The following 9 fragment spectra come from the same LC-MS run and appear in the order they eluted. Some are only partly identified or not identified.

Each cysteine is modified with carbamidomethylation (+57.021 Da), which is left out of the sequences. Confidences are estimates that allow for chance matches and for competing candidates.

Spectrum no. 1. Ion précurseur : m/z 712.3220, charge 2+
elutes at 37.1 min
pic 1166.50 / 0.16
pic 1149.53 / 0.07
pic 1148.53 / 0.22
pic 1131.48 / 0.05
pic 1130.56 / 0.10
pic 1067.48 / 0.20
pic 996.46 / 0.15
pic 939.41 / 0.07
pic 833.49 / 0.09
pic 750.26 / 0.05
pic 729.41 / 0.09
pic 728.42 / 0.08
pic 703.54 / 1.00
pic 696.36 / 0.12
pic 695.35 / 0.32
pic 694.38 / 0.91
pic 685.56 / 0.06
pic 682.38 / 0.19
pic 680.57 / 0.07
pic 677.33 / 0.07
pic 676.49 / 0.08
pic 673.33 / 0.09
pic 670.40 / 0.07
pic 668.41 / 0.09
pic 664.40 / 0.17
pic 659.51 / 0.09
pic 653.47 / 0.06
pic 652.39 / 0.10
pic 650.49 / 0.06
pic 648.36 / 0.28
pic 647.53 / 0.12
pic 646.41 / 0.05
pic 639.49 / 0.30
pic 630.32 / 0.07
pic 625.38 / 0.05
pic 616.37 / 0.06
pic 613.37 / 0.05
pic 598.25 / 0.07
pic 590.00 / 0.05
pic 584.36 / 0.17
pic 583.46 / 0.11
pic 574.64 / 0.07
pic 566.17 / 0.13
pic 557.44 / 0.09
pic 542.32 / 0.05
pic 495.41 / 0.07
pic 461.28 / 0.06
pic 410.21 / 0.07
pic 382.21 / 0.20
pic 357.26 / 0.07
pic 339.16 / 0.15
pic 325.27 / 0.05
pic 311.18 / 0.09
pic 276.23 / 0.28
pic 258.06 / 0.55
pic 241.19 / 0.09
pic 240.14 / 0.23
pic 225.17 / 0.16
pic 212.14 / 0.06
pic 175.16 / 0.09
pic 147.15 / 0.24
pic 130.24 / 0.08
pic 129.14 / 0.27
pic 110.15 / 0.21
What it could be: {"EQVAYYKEDEK, carrying a sodium ion in place of a proton (+21.982 Da) at an undetermined site": "90%"}
Ions assigned: y1 147.15, y2 276.23, y4 542.32, y5 670.40, y6 833.49, y7 996.46, y8 1067.48, y9 1166.50, b2 258.06, b3 357.26, b9 1148.53, b10++ 639.49, y1-H2O 129.14, y5-H2O 652.39, b2-H2O 240.14, b3-H2O 339.16, b4-H2O 410.21, b9-H2O 1130.56, precursor-H2O++ 703.54

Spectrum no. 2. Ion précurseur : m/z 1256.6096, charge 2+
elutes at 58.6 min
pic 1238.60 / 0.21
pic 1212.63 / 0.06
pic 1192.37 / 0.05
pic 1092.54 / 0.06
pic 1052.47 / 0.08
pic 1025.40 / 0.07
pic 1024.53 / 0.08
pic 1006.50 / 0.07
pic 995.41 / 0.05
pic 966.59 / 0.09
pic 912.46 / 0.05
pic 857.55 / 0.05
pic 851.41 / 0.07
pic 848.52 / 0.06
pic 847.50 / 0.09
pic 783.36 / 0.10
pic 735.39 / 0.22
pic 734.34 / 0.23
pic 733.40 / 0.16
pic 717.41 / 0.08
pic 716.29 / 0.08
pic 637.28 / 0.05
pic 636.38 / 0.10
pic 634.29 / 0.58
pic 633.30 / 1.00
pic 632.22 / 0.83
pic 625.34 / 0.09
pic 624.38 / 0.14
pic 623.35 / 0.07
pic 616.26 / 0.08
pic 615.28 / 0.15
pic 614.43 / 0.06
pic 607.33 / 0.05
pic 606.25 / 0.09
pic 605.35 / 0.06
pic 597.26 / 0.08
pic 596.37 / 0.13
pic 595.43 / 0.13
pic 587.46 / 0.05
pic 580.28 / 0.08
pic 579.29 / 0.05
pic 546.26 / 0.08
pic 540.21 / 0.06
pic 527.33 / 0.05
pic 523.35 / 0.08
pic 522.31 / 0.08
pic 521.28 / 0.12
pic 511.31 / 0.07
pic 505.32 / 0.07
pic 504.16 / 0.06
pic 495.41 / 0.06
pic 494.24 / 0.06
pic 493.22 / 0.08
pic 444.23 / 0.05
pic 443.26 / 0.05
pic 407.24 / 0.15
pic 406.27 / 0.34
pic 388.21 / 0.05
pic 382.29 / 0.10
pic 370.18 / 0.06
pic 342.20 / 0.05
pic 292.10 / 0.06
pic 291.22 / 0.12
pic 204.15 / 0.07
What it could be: {"ASATGLGGTDQKIDGDLKFDDTTGK picked at isotope +1": "70%", "ASATGLGGTDQ[Deamidated]KIDGDLKFDDTTGK": "15%", "another sequence or form": "15%"}
Ions assigned (best match): y2 204.15, y4 406.27, y5 521.28, y6 636.38, y7 783.36, y9 1024.53, b8 615.28, b9 716.29, y5-NH3 504.16, y9-H2O 1006.50, b5-H2O 370.18, b7-H2O 540.21, a8 587.46, y6 13C 637.28, y9 13C 1025.40

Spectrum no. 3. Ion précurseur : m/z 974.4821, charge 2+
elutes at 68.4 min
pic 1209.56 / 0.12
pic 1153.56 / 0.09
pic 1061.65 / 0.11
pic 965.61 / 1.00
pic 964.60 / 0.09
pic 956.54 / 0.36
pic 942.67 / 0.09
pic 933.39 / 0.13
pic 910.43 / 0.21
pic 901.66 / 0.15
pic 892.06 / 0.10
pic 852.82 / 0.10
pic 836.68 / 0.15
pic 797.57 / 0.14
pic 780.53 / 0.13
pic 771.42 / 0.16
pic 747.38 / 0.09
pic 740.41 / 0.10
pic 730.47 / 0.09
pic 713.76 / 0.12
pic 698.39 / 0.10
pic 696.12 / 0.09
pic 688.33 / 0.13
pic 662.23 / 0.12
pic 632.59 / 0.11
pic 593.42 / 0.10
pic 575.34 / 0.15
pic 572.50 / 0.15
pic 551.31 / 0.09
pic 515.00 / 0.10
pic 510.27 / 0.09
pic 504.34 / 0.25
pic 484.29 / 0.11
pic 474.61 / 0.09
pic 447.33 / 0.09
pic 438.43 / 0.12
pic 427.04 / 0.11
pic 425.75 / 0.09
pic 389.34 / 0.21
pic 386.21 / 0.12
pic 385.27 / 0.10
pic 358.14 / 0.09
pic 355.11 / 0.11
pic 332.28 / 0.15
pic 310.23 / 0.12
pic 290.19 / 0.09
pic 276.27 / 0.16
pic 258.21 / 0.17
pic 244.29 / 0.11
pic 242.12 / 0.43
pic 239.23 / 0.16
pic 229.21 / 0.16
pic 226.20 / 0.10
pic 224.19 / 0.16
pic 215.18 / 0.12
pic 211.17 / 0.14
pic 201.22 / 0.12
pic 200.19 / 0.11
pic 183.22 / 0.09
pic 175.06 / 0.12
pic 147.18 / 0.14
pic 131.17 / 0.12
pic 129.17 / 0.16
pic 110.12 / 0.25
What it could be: {"[Acetyl]-AQITHFFEHYKDLEK": "80%", "another sequence or form": "20%"}
Ions assigned: y1 147.18, y2 276.27, y3 389.34, y4 504.34, y8 1061.65, y12++ 797.57, b2 242.12, b5 593.42, b6 740.41, b9 1153.56, y1-H2O 129.17, y2-H2O 258.21, b2-H2O 224.19, b5-H2O 575.34, precursor-H2O++ 965.61, H immonium 110.12

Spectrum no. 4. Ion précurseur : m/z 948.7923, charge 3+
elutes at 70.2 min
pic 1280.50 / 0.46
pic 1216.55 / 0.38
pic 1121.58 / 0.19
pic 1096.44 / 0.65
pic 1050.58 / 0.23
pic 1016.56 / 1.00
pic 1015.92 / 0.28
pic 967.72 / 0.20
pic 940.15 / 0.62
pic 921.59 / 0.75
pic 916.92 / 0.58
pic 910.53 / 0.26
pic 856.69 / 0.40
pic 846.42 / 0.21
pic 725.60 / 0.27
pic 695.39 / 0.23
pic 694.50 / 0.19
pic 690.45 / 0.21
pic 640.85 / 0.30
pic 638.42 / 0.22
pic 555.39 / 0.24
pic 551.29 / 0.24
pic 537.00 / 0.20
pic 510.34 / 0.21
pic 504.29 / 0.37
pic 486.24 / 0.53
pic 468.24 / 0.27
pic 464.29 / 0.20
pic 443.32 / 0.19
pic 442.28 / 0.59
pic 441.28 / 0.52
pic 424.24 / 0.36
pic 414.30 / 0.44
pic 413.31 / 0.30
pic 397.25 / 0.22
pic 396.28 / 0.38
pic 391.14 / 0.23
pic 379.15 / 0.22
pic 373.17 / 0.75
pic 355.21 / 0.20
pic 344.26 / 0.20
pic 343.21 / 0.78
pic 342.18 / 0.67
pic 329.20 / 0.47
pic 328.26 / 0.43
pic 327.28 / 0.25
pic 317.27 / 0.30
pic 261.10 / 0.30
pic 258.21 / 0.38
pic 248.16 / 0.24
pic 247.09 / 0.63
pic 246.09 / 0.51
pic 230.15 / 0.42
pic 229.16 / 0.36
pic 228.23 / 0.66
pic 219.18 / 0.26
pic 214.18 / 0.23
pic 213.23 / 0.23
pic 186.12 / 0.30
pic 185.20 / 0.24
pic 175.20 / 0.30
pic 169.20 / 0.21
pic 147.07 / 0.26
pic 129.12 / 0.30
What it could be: {"IN[Deamidated]NVLVCPNSNCISHAEPVSSSFAVK": "35%", "INN[Deamidated]VLVCPNSNCISHAEPVSSSFAVK": "35%", "INNVLVCPNSN[Deamidated]CISHAEPVSSSFAVK": "15%", "INNVLVCPN[Deamidated]SNCISHAEPVSSSFAVK": "10%"}
Ions assigned (best match): y1 147.07, y2 246.09, y3 317.27, y4 464.29, y5 551.29, y6 638.42, y9 921.59, y10 1050.58, y11 1121.58, y17++ 910.53, y18++ 967.72, y19++ 1015.92, y20++ 1096.44, b3 343.21, b4 442.28, b5 555.39, y1-H2O 129.12, y2-H2O 228.23, b4-H2O 424.24, b4 13C 443.32

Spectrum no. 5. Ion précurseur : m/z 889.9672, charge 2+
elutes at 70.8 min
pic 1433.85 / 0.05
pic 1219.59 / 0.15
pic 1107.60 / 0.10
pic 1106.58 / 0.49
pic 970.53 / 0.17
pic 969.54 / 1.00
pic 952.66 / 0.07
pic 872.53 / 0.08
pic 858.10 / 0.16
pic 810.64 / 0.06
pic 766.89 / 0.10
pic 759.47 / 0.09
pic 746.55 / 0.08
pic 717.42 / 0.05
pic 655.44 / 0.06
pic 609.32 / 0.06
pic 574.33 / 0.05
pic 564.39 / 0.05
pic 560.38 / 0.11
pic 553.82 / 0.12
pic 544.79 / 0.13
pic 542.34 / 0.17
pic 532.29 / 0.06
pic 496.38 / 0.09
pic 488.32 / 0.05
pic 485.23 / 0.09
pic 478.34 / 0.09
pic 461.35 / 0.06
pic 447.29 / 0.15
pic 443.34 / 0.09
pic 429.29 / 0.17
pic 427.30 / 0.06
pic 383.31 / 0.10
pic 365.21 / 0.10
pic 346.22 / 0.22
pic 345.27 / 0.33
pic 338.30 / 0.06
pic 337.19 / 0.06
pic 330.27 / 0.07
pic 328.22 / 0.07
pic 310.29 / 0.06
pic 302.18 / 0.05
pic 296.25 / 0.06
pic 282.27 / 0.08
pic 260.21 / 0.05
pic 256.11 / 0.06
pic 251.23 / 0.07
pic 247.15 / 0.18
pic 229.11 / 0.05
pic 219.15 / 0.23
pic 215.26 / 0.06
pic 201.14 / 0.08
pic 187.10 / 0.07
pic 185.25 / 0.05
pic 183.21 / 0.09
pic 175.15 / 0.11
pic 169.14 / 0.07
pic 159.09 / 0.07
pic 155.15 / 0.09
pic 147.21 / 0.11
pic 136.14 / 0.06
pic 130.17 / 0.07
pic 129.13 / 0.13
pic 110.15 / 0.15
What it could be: {"M[Oxidation]VVTLIHPIAMD[Dehydrated]DGLR": "60%", "M[Oxidation]VVTLIHPIAMDD[Dehydrated]GLR": "25%", "another sequence or form": "15%"}
Ions assigned (best match): y1 175.15, y3 345.27, y7 759.47, y8 872.53, y9 969.54, y9++ 485.23, y10 1106.58, y10++ 553.82, y11 1219.59, y13 1433.85, y13++ 717.42, y14++ 766.89, b2 247.15, b3 346.22, b4 447.29, b5 560.38, b7 810.64, b14++ 746.55, y4-NH3 443.34, y10-H2O++ 544.79, b2-H2O 229.11, b4-H2O 429.29, b5-H2O 542.34, b6-H2O 655.44, a2 219.15, a5 532.29, H immonium 110.15, y9 13C 970.53, y10 13C 1107.60

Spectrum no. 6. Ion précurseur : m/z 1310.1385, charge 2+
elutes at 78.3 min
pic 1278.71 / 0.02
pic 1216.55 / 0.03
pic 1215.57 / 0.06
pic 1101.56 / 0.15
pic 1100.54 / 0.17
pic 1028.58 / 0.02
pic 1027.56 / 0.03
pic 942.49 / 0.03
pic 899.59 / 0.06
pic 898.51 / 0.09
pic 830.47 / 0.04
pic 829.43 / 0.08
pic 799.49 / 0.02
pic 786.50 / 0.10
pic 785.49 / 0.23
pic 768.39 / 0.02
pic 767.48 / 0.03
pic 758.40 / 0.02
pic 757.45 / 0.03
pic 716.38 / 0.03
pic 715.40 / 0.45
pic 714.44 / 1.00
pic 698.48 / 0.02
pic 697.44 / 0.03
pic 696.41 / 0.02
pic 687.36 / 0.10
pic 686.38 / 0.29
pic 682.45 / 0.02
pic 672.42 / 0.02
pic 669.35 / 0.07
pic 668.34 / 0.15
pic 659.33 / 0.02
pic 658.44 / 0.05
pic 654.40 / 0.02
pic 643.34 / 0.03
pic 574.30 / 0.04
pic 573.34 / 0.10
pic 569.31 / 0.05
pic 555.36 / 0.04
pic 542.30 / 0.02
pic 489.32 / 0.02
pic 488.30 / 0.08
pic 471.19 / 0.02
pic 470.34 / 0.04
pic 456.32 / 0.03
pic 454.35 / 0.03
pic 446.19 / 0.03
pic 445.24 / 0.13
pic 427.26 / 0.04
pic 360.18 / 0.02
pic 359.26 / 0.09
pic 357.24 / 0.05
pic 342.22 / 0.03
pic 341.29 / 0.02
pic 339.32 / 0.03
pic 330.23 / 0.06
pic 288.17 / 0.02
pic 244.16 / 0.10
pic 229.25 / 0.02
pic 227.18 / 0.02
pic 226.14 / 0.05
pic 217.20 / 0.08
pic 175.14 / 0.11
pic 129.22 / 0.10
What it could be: {"TDLDKLVIEM[Oxidation]ETN[Deamidated]GTIDPEEAIR": "90%"}
Modified residues: oxidation on M10 and deamidation on N13; Theoretical neutral mass: 2618.2633 Da; Mass error: -0.3 ppm; Share of listed intensity explained: 80%
Ions assigned: y1 175.14, y2 288.17, y3 359.26, y4 488.30, y6 714.44, y7 829.43, y8 942.49, y10 1100.54, y11 1215.57, b2 217.20, b3 330.23, b4 445.24, b5 573.34, b6 686.38, b7 785.49, b8 898.51, b9 1027.56, y3-H2O 341.29, y3-NH3 342.22, y4-H2O 470.34, y6-H2O 696.41, y6-NH3 697.44, b4-H2O 427.26, b5-H2O 555.36, b6-H2O 668.34, b7-H2O 767.48, a6 658.44, a7 757.45, y3 13C 360.18, b4 13C 446.19, y4 13C 489.32, b5 13C 574.30, b6 13C 687.36, y6 13C 715.40, b7 13C 786.50, y7 13C 830.47, b8 13C 899.59, y11 13C 1216.55

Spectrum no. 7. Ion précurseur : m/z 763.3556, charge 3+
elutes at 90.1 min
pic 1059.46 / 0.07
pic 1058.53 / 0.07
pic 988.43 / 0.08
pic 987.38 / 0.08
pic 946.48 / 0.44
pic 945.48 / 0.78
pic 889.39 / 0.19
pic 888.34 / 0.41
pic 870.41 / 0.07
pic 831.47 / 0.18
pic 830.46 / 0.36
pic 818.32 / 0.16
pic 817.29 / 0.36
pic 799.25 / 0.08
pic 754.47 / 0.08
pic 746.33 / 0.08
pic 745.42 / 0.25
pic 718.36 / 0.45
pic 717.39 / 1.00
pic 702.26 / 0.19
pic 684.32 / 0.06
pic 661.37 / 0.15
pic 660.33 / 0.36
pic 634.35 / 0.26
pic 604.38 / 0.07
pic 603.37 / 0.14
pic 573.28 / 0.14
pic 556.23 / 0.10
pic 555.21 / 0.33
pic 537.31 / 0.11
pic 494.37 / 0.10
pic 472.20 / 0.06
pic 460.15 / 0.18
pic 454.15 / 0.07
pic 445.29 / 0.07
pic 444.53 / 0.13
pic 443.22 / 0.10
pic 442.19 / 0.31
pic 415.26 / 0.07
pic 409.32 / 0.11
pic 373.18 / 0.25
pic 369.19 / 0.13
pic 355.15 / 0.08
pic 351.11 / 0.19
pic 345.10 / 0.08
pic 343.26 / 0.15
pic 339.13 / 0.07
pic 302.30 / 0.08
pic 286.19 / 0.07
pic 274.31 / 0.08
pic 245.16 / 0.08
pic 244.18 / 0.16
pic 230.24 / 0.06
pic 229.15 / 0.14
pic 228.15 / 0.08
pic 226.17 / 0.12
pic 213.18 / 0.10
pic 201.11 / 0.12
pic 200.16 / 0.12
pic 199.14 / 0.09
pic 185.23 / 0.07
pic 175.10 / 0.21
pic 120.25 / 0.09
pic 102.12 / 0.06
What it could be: {"[Delta:H(2)C(2)]-EGCSLEDAVENIDIGGPTMVR": "85%", "another sequence or form": "15%"}
Modified residues: an acetaldehyde adduct on the N-terminus; Theoretical neutral mass: 2287.0460 Da; Mass error: -0.5 ppm; Share of listed intensity explained: 72%
Ions assigned: y1 175.10, y2 274.31, y5 603.37, y5++ 302.30, y6 660.33, y7 717.39, y8 830.46, y9 945.48, y10 1058.53, b2 213.18, b3 373.18, b4 460.15, b5 573.28, b6 702.26, b7 817.29, b7++ 409.32, b8 888.34, b9 987.38, b9++ 494.37, b3-H2O 355.15, b4-H2O 442.19, b5-H2O 555.21, b6-H2O 684.32, b7-H2O 799.25, b8-H2O 870.41, a2 185.23, a3 345.10, b4-H2O 13C 443.22, b5-H2O 13C 556.23, y5 13C 604.38, y6 13C 661.37, y7 13C 718.36, b7 13C 818.32, y8 13C 831.47, b8 13C 889.39, y9 13C 946.48

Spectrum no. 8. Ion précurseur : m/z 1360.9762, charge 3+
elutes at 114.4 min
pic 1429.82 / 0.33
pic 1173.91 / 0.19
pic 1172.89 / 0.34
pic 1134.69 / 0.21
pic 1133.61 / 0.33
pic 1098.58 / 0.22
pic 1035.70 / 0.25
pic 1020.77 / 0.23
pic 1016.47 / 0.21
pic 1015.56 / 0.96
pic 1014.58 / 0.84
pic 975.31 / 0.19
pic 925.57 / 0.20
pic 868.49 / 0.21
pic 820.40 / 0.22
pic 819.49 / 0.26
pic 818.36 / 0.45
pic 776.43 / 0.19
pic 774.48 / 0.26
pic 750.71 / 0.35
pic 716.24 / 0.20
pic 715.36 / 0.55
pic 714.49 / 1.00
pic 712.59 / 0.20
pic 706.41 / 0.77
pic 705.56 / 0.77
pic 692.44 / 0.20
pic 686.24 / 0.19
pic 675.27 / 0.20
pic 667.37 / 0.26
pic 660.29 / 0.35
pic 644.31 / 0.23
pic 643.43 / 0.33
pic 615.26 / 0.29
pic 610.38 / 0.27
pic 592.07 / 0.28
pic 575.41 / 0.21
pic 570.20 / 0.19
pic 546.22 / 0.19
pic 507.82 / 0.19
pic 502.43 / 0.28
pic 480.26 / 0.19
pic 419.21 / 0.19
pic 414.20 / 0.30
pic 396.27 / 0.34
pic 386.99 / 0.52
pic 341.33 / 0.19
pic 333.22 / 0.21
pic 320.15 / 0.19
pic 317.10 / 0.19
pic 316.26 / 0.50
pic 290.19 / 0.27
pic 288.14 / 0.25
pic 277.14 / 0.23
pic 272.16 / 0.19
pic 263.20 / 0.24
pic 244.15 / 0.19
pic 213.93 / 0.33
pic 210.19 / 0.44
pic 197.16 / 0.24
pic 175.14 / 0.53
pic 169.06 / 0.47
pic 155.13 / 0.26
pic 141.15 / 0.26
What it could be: unassigned

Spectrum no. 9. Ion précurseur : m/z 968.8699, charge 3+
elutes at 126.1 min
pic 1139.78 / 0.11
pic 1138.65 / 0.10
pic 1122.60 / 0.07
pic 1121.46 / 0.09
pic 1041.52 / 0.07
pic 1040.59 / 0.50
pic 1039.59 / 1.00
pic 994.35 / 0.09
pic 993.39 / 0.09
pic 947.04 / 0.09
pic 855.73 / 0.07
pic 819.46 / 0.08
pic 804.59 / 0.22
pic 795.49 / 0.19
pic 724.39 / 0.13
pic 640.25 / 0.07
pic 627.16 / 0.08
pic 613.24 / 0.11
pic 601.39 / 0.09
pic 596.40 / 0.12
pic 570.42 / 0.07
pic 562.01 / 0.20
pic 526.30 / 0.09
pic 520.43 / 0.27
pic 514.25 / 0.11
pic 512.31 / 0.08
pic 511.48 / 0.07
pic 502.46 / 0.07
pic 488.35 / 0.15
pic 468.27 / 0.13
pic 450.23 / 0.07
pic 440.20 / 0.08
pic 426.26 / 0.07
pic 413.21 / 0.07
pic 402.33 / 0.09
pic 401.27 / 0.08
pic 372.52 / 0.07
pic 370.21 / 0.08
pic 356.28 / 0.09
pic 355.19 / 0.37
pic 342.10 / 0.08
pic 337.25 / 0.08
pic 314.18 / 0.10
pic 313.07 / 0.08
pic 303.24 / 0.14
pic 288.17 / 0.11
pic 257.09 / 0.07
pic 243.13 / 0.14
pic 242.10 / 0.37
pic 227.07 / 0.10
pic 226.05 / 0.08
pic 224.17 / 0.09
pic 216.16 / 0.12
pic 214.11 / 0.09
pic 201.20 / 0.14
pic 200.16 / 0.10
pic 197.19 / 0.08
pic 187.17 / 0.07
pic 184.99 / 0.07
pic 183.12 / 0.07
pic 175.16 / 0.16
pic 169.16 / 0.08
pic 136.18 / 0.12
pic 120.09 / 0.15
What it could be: unassigned

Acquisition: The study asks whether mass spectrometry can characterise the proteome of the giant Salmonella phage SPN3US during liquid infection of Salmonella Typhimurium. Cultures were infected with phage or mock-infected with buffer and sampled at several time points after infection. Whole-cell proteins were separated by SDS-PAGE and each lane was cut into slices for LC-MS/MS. Sample conditions: organism: Salmonella enterica serovar Typhimurium; material: cells; medium: M9CA medium with glucose. The protease here was trypsin. MS/MS acquired on Orbitrap Fusion Lumos. Fragments were measured at unit resolution, so match them within 0.5 m/z.